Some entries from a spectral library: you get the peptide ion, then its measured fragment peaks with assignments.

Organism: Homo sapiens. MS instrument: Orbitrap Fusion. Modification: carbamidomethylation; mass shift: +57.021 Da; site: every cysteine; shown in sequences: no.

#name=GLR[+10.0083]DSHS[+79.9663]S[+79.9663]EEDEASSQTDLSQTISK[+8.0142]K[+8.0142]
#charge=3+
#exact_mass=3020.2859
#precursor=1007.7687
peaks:
"129.101","10"
"137.115","36" (y1-18)
"152.055","13"
"155.125","14" (y1)
"173.494","14"
"216.089","9"
"224.146","24" (internal-SK[+8.0142])
"291.233","12" (y2)
"337.218","17" (b3)
"378.263","47" (y3)
"452.243","32" (b4)
"491.345","19" (y4)
"536.729","8"
"539.274","9" (b5)
"585.724","10" (b10-98^2)
"592.391","24" (y5)
"594.242","20"
"634.708","11" (b10^2)
"643.229","27" (b11-98^2)
"658.763","21"
"676.335","40" (b6)
"676.864","8"
"692.218","27" (b11^2)
"694.279","25"
"707.750","28" (b12-98^2)
"719.877","9" (y13^2)
"720.441","11" (y6)
"728.791","11"
"729.284","15"
"734.259","8"
"737.796","13"
"743.267","27" (b13-98^2)
"745.347","15" (b7-98)
"755.395","10" (y14^2)
"756.737","34" (b12^2)
"777.778","18"
"786.782","10" (b14-98^2)
"792.255","19" (b13^2)
"807.478","51" (y7)
"812.289","9"
"814.364","10"
"826.769","9" (b14-18^2)
"845.345","9"
"894.334","9" (b16-98^2)
"920.558","37" (y8)
"930.423","11"
"931.415","15"
"936.428","35"
"942.431","100"
"945.369","9"
"953.380","10"
"958.935","9"
"963.411","20"
"969.087","12"
"975.094","45" (p-98^3)
"1002.398","17"
"1035.582","43" (y9)
"1047.939","10"
"1136.625","65" (y10)
"1177.487","11"
"1187.481","8"
"1264.675","14" (y11)
"1351.711","27" (y12)
"1438.739","26" (y13)
Estimated confidence: probable, 95%